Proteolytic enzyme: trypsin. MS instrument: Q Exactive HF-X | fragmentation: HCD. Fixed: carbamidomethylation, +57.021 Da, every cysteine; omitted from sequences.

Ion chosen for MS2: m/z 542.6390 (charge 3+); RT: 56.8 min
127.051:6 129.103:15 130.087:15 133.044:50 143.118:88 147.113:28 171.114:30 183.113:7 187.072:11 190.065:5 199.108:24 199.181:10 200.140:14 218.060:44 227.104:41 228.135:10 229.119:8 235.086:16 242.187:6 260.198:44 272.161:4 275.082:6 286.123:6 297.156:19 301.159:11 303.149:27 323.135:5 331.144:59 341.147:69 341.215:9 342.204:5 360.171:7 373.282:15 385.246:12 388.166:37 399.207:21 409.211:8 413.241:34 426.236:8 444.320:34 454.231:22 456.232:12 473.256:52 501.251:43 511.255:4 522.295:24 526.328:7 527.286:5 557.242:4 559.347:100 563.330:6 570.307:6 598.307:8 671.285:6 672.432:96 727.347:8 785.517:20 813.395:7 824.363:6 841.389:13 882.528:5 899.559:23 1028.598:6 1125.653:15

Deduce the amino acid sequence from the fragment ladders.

The neutral mass calculated from the precursor m/z 542.6390 and charge 3+ is 1624.895 Da.

y series, read from the C-terminus, beginning at water plus a proton (19.018):
y1 147.113: +128.095 = K
y2 260.198: +113.085 = L/I
y3 373.282: +113.084 = L/I
y4 444.320: +71.038 = A
y5 559.347: +115.027 = D
y6 672.432: +113.085 = L/I
y7 785.517: +113.085 = L/I
y8 899.559: +114.042 = N
y9 1028.598: +129.039 = E
y10 1125.653: +97.055 = P
The whole peptide (MH+) lies 500.25 above the last y ion, matching residues not identified by this step

b ladder, read from the N-terminal end, beginning with a proton (1.007):
b2 171.114: +170.107 = a gap that may be A + V, or G + L/I (this step gives no order)
b3 331.144: +160.030 = C(+57.02)
b4 388.166: +57.022 = G
b5 501.251: +113.085 = L/I
b6 598.307: +97.056 = P
b7 727.347: +129.040 = E
b8 841.389: +114.042 = N

These steps get as far as [gap 170.107]CGLPENLLDALLK, leaving the gaps open. L is written for L/I.

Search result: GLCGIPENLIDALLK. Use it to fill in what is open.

170.107 = GL (calculated 170.106)
The peptide's calculated mass is 1624.886 Da.

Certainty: very strong
Labelled peaks:
y5	559.35
y6	672.43
a2	143.12
int PEN	341.15
b3	331.14
a5	473.26
imm(C(cam))	133.04
y2	260.20
int CG	218.06
b5	501.25
int PE	227.10
b4	388.17
int LIDA	413.24
y4	444.32
b2	171.11
y1	147.11
a3	303.15
int PE-CO	199.11
y8	899.56
int IPEN	454.23
y7	785.52
y1-H2O	129.10
y3	373.28
y10	1125.65
y1-NH3	130.09
int NL-CO	200.14
b8	841.39
int DA	187.07
int NL	228.14
b7	727.35
int ID	229.12
b6	598.31
a8	813.40
a4	360.17
y10^2	563.33
y9	1028.60
b8-NH3	824.36
a6	570.31
y2-H2O	242.19
int PEN-H2O	323.14
int CG-CO	190.07
y8-NH3	882.53
int LID	342.20